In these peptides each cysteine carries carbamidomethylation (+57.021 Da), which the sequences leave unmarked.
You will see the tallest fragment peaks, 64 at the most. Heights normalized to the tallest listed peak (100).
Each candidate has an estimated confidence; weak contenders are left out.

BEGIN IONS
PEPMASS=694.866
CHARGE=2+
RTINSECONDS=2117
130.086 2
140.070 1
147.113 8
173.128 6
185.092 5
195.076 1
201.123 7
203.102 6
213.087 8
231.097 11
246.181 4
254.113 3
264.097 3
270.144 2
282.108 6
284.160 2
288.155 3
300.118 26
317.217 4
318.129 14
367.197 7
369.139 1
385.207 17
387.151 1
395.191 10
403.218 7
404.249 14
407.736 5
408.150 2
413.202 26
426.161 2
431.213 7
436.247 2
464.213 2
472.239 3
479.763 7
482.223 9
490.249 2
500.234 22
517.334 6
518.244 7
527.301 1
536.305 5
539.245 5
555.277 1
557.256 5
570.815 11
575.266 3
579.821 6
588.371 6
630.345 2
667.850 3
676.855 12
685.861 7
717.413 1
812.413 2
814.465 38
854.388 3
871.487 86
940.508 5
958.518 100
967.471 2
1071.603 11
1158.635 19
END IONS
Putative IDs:
- ETSLSGPEALSAVK | firm, 99%
Explained intensity: 84% | Bond coverage: 13 of 13 | Stretches of unproven order: none
Explained peaks: y1 147.11, y2 246.18, y3 317.22, y4 404.25, y5 517.33, y6 588.37, y7 717.41, y8 814.47, y8 2+ 407.74, y9 871.49, y9 2+ 436.25, y10 958.52, y10 2+ 479.76, y11 1071.60, y11 2+ 536.31, y12 1158.64, y12 2+ 579.82, y13 2+ 630.35, b2 231.10, b3 318.13, b4 431.21, b5 518.24, b6 575.27, y1-NH3 130.09, y10-H2O 940.51, y11-H2O 2+ 527.30, y12-H2O 2+ 570.82, b2-H2O 213.09, b3-H2O 300.12, b4-H2O 413.20, b5-H2O 500.23, b6-H2O 557.26, b9-H2O 854.39, b10-H2O 967.47, a2 203.10, a4 403.22, a5 490.25, parent-H2O 2+ 685.86, internal-SL-CO 173.13, internal-SL 201.12, internal-SLS-H2O 270.14, internal-SLS 288.16

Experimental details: The technique used to fragment the peptides was HCD. Origin: chemical peptide synthesis.